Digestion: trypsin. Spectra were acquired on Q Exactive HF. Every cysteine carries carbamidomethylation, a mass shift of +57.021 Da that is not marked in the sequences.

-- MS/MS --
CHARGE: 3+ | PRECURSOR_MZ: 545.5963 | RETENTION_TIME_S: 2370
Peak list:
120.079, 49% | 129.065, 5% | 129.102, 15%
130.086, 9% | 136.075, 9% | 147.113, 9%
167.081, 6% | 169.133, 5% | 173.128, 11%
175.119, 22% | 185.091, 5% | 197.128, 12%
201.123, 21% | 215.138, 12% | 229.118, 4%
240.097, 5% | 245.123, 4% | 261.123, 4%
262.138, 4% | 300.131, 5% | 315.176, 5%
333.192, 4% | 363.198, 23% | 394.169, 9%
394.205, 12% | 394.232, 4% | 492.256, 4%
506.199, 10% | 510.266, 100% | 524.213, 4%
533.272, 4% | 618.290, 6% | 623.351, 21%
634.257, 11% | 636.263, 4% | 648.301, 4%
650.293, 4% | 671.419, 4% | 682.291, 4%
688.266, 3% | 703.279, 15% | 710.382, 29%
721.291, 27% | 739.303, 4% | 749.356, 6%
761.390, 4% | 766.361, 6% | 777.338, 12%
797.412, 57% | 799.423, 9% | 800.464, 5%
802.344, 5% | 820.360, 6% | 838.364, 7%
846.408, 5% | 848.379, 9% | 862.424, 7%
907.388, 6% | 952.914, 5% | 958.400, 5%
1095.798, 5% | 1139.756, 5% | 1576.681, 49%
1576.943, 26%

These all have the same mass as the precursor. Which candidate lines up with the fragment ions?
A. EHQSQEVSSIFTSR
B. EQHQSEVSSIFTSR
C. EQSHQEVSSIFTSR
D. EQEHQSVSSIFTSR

D; EQEHQSVSSIFTSR. The b and y ions that match come to 8 for A, 8 for B, 8 for C and 10 for D.

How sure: firm
Peak annotations: 510.266 is y4 | 797.412 is y7 | 120.079 is Imm-F | 710.382 is y6 | 721.291 is b6-18 | 363.198 is y3 | 175.119 is y1 | 623.351 is y5 | 201.123 is SI internal | 173.128 is SI-28 internal | 634.257 is b5-18 | 506.199 is b4-18 | 838.364 is b7 | 907.388 is b8-18 | 820.360 is b7-18 | 240.097 is b2-18 | 492.256 is y9^2 | 524.213 is b4 | 739.303 is b6 | 245.123 is y2-17
Likely co-fragmented peptide: ELAEDAEWK (2+), giving 147.113 is y1 | 333.192 is y2 | 533.272 is y4 | 648.301 is y5 | 777.338 is y6 | 848.379 is y7